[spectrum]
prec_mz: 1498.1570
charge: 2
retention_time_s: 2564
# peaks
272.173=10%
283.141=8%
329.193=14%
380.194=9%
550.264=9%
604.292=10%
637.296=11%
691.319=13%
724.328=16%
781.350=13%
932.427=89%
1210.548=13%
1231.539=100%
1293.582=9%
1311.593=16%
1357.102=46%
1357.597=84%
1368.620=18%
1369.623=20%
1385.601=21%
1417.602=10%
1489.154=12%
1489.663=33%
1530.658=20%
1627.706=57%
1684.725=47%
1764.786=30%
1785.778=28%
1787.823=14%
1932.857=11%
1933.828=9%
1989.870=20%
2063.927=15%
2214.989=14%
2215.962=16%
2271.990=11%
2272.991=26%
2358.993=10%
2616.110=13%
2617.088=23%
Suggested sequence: GPP[Oxidation]GPAGSSGPQGFTGPP[Oxidation]GEP[Oxidation]GEAGASGP[Oxidation]M[Oxidation]GPR
Estimated confidence: 35%
Next best: something else 65%
Neutral mass: 2994.299 Da
Annotated peaks:
y2 272.17
int GPQ 283.14
y3 329.19
b7 550.26
b8 637.30
b9 724.33
b10 781.35
y10 932.43
b14 1210.55
y13 1231.54
b15-H2O 1293.58
b15 1311.59
b16 1368.62
b16 M+1 1369.62
y15 1417.60
p-H2O++ 1489.15
p-NH3++ 1489.66
y16 1530.66
y17 1627.71
y18 1684.73
b20 1764.79
y19 1785.78
y20 1932.86
y21 1989.87
y23 2214.99
y24 2271.99
y24 M+1 2272.99

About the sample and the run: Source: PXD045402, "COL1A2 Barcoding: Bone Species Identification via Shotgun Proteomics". enzyme=trypsin. Instrument: Q Exactive, HCD.